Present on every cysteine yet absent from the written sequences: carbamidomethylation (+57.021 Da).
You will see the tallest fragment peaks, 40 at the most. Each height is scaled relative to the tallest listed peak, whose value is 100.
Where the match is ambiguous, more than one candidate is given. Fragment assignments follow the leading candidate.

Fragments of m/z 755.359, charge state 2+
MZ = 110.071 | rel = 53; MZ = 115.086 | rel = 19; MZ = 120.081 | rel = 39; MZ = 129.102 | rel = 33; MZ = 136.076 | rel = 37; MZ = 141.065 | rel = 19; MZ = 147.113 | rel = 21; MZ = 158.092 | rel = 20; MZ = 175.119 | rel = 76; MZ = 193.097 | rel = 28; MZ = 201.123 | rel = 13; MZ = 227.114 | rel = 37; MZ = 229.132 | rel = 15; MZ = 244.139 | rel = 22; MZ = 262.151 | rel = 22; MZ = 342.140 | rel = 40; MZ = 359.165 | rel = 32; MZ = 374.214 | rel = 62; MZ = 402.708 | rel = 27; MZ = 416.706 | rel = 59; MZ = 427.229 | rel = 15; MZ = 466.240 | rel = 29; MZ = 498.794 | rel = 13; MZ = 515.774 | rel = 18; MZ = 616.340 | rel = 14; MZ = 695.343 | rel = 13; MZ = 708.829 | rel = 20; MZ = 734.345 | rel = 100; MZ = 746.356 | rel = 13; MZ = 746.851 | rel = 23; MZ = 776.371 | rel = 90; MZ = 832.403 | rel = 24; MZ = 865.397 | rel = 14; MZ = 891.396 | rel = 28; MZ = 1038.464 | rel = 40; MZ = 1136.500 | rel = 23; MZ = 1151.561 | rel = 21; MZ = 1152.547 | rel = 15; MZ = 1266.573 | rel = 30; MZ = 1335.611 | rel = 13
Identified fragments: 175.119 (y1 +R), 374.214 (y4 +GAA), 616.340 (y6 +LE), 776.371 (y7 +C), 891.396 (y8 +D), 1038.464 (y9 +F), 1266.573 (y11 +DI), 244.139 (b2 +SR), 359.165 (b3 +D), 734.345 (b6 +IFD), 1136.500 (b9 +CLE), 158.092 (y1-NH3), 229.132 (y2-NH3), 227.114 (b2-NH3), 342.140 (b3-NH3), 746.356 (parent-H2O++), 746.851 (parent-NH3++), 120.081 (imm F)
Top candidate: SRDIFDCLEGAAR
Certainty: near certain
Modified residues: only the fixed ones; Elemental formula: C62H100N20O22S; Monoisotopic mass: 1508.7042 Da; Cleavages seen: 8 of 12; Observed mass: 1508.703 Da; Residues whose order the peaks leave open: S1-R2, L8-E9, G10-A12

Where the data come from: Sample origin: Homo sapiens. Sample conditions: run type: fraction series; strain: HCCLM3; material: cells; health: hepatocellular carcinoma; method: Q Exactive, data-dependent LC-MS/MS. How were the ions fragmented? By HCD.